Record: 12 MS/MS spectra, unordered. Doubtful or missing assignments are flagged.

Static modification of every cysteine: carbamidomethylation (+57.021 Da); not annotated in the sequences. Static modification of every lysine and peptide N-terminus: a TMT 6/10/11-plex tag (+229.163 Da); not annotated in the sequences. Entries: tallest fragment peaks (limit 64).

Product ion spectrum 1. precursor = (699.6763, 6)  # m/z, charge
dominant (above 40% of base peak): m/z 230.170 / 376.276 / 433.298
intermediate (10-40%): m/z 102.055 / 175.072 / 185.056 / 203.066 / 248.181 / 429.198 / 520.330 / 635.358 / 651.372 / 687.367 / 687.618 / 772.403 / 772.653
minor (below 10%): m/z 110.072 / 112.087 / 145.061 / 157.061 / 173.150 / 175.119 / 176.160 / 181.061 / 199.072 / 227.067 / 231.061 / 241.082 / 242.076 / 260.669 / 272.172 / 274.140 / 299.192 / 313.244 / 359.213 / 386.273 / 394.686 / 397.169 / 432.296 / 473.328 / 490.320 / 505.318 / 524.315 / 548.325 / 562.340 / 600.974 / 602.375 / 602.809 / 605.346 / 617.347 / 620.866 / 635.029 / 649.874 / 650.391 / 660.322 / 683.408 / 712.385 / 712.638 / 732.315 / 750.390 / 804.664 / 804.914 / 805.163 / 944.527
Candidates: unidentified

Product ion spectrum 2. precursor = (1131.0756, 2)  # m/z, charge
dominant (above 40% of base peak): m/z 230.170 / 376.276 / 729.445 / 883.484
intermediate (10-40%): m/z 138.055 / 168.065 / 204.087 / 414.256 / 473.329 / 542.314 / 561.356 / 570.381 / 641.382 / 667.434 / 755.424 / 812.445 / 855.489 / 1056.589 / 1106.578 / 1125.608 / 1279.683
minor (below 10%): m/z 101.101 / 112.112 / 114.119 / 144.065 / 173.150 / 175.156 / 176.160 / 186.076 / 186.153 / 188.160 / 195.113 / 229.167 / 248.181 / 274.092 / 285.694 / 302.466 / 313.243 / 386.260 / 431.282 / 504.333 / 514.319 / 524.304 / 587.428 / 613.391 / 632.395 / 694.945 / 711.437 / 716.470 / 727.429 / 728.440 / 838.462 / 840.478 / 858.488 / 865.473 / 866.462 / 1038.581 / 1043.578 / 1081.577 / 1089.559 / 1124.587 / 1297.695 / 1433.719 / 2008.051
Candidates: none found

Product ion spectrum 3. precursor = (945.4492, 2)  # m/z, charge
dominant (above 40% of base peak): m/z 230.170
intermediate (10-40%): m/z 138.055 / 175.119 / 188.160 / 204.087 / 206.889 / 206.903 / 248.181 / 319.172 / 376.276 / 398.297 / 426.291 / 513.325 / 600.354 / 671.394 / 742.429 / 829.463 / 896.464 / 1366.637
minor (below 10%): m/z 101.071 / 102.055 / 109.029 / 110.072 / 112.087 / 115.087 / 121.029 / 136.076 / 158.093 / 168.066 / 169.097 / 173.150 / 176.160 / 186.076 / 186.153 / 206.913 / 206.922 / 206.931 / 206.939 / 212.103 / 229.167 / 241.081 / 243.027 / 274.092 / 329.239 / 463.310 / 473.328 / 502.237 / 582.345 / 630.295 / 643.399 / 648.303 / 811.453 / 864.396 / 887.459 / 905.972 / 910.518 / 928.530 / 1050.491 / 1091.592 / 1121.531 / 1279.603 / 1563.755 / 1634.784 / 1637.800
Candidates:
* PVSSAASVYAGAGGS[+79.9663]GSR [85%]
* PVSSAASVYAGAGGSGS[+79.9663]R [10%]
The site of the modification is ambiguous.
Source protein: Keratin, type I cytoskeletal 18 (KRT18, P05783)
Taxon: Homo sapiens
Fragment annotation (top candidate):
| m/z | ion |
|---|---|
| 112.087 | imm. R-NH3 |
| 136.076 | imm. Y |
| 158.093 | y1-NH3 |
| 175.119 | y1 |
| 230.170 | cleaved tag |
| 319.172 | y3 |
| 398.297 | a2 |
| 426.291 | b2 |
| 502.237 | y6-H3PO4 |
| 513.325 | b3 |
| 582.345 | b4-H2O |
| 600.354 | b4 |
| 630.295 | y8-H3PO4 |
| 643.399 | a5 |
| 671.394 | b5 |
| 742.429 | b6 |
| 811.453 | b7-H2O |
| 829.463 | b7 |
| 864.396 | y10-H3PO4 |
| 896.464 | parent-H3PO4^2 |
| 910.518 | b8-H2O |
| 928.530 | b8 |
| 1050.491 | y12-H3PO4 |
| 1091.592 | b9 |
| 1121.531 | y13-H3PO4 |
| 1279.603 | y15-H3PO4 |
| 1366.637 | y16-H3PO4 |

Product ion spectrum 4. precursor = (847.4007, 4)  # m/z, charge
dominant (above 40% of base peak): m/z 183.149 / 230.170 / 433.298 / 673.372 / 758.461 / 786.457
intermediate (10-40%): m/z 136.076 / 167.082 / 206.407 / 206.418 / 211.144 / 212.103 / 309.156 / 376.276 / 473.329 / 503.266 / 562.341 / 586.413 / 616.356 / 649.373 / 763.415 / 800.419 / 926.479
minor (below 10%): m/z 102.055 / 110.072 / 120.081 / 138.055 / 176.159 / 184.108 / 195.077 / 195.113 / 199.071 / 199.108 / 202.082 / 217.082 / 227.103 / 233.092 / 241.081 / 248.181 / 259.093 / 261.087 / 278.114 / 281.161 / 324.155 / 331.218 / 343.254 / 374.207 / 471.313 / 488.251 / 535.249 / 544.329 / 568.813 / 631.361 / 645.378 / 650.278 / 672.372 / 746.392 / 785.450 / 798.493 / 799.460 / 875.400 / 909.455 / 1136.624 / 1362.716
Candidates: unknown

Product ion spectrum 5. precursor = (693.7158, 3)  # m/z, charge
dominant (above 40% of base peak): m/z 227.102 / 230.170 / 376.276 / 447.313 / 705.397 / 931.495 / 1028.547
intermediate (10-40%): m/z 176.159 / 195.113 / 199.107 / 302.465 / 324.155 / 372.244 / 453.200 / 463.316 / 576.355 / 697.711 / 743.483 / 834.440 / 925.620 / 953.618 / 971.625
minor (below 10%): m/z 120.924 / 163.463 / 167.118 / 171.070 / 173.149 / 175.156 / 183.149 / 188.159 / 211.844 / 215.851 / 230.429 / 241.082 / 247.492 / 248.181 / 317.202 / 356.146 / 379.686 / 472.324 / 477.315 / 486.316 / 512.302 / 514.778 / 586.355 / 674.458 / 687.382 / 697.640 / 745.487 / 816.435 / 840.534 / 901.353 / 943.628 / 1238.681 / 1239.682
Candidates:
* SKS[+79.9663]PLPPEEEAK [99%]
Source protein: Heterogeneous nuclear ribonucleoprotein U-like protein 2 (HNRNPUL2, Q1KMD3)
Taxon: Homo sapiens
Fragment annotation:
| m/z | ion |
|---|---|
| 167.118 | internal PP-CO |
| 195.113 | internal PP |
| 199.107 | internal PE-CO |
| 227.102 | internal PE |
| 230.170 | cleaved tag |
| 317.202 | b1 |
| 324.155 | internal PPE |
| 356.146 | internal PEE |
| 372.244 | b3-H3PO4^2 |
| 376.276 | y1 |
| 447.313 | y2 |
| 453.200 | internal PPEE |
| 477.315 | b5-H3PO4^2 |
| 514.778 | y7^2 |
| 576.355 | y3 |
| 674.458 | b2 |
| 687.382 | y4-H2O |
| 705.397 | y4 |
| 743.483 | b3-H3PO4 |
| 816.435 | y5-H2O |
| 834.440 | y5 |
| 840.534 | b4-H3PO4 |
| 931.495 | y6 |
| 953.618 | b5-H3PO4 |
| 1028.547 | y7 |
| 1238.681 | y9 |
| 1239.682 | y9 isotope |

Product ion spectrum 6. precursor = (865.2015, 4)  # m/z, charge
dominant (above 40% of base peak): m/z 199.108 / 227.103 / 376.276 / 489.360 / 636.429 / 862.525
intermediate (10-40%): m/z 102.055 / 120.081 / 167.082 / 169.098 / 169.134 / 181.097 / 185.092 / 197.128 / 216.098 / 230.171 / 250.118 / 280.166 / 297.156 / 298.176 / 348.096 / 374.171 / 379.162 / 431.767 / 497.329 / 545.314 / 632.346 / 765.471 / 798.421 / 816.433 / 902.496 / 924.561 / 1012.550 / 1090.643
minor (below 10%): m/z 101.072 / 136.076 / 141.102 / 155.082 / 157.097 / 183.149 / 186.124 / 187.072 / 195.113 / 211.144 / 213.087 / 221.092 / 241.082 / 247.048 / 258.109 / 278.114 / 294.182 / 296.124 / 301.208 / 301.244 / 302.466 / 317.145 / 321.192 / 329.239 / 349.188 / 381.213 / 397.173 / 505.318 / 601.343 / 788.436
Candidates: no confident match

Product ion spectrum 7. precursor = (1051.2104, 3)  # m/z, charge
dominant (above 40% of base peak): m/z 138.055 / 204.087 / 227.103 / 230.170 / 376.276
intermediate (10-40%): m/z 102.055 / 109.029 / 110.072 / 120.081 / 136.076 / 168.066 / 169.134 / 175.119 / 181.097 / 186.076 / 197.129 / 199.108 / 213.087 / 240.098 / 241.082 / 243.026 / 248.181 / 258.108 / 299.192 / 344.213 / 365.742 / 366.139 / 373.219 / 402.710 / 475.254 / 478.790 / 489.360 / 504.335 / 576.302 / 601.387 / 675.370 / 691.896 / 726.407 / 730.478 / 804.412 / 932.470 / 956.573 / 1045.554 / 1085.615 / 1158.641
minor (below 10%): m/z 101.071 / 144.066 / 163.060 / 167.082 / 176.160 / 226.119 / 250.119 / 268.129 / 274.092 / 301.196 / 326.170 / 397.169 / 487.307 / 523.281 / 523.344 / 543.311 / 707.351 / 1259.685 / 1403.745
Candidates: not identified

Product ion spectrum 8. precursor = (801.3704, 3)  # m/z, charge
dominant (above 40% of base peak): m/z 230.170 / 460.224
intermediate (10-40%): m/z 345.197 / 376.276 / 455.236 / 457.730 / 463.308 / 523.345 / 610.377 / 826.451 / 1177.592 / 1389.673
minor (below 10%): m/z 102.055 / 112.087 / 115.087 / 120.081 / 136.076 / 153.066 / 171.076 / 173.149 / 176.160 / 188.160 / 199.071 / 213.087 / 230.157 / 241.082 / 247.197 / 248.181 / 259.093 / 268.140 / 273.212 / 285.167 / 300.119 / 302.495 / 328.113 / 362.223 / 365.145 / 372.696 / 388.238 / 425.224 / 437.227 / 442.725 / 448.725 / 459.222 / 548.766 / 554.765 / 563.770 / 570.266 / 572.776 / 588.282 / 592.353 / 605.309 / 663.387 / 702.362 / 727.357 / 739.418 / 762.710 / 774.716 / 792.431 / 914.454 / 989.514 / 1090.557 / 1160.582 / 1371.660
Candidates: no confident match

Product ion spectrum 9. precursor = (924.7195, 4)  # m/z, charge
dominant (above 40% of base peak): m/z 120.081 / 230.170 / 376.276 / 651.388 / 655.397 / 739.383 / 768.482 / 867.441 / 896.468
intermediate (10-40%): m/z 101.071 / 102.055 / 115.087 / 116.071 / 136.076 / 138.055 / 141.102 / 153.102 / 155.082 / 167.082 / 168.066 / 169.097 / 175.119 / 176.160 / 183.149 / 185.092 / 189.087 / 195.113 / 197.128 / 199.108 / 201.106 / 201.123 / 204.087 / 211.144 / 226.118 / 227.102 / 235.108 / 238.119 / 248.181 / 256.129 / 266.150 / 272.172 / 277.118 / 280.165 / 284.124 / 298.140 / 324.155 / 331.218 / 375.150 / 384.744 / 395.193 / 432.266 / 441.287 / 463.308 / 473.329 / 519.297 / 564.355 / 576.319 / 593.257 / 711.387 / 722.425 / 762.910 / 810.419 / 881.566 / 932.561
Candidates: no confident match

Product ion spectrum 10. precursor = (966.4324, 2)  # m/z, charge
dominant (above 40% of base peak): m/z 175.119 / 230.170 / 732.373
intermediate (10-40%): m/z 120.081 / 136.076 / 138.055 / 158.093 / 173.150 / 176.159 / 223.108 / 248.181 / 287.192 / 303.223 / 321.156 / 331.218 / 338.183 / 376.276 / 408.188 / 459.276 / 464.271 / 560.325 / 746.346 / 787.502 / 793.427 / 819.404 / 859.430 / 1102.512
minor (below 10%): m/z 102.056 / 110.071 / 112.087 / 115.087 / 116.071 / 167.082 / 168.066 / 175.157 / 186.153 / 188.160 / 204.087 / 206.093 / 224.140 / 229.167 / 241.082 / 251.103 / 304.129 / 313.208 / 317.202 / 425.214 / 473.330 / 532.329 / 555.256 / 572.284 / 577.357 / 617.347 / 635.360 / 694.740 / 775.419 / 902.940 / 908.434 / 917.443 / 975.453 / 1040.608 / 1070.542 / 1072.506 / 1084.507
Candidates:
* TQTGDSSS[+79.9663]ISSFSYR [50%]
* TQTGDSS[+79.9663]SISSFSYR [45%]
The site of the modification is ambiguous.
Source protein: GRIP1-associated protein 1 (GRIPAP1, Q4V328)
Taxon: Homo sapiens
Fragment annotation (top candidate):
| m/z | ion |
|---|---|
| 112.087 | imm. R-NH3 |
| 120.081 | imm. F |
| 136.076 | imm. Y |
| 158.093 | y1-NH3 |
| 175.119 | y1 |
| 223.108 | internal SY-CO |
| 230.170 | cleaved tag |
| 251.103 | internal SY |
| 303.223 | a1 |
| 321.156 | y2-NH3 |
| 331.218 | b1 |
| 338.183 | y2 |
| 408.188 | y3-NH3 |
| 425.214 | y3 |
| 459.276 | b2 |
| 532.329 | a3 |
| 555.256 | y4-NH3 |
| 560.325 | b3 |
| 572.284 | y4 |
| 617.347 | b4 |
| 732.373 | b5 |
| 746.346 | y6 |
| 819.404 | b6 |
| 859.430 | y7 |
| 917.443 | parent-H3PO4^2 |
| 975.453 | b8-H3PO4 |
| 1102.512 | y10-H3PO4 |

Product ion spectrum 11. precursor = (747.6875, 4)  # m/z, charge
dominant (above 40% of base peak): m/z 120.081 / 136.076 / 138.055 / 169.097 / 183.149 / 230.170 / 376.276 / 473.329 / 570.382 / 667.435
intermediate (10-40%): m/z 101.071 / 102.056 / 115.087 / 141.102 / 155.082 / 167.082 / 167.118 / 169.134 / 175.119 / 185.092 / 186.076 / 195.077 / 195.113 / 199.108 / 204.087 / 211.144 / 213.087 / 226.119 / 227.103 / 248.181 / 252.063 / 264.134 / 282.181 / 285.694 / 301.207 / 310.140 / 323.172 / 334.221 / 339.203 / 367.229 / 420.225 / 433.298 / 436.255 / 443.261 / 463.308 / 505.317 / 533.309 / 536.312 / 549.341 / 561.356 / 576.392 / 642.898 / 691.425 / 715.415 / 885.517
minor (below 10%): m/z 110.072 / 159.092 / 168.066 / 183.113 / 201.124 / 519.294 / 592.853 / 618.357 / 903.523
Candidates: unidentified

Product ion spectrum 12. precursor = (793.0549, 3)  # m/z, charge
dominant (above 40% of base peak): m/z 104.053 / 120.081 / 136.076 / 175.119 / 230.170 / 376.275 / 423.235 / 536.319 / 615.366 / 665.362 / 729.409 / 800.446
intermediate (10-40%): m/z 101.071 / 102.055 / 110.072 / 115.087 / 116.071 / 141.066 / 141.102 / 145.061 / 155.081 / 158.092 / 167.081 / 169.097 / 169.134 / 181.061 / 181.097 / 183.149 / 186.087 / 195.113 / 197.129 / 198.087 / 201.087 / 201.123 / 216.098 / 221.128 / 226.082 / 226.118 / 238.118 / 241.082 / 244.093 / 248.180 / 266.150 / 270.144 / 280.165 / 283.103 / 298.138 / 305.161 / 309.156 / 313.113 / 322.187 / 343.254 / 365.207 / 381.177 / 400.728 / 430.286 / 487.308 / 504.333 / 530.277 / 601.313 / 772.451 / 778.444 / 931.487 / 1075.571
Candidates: no confident match

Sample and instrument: Origin (species): Homo sapiens. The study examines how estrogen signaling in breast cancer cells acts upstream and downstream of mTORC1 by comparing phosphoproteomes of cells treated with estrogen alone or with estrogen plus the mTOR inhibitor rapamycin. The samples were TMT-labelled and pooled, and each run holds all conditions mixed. Run on Q Exactive.